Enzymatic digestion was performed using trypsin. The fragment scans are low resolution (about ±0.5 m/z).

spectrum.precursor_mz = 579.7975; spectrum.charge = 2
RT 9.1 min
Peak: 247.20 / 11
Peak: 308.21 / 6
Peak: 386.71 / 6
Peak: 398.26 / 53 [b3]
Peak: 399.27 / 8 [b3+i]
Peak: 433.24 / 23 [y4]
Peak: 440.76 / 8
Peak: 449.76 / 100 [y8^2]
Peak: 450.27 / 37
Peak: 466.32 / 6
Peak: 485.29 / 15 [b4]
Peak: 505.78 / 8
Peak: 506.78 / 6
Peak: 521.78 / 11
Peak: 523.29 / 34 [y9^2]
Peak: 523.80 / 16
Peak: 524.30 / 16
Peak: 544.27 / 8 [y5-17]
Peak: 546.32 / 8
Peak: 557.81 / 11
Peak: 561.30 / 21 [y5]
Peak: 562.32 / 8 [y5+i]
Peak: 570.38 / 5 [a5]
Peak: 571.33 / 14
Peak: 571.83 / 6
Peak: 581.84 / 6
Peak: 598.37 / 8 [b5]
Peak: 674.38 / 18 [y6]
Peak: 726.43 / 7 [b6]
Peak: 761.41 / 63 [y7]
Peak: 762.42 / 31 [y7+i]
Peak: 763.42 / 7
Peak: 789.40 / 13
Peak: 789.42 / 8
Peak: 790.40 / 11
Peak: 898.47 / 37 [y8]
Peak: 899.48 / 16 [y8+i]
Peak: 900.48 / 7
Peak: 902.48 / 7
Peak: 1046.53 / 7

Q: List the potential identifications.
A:
1. IFHSLQGNDK, firm, 99%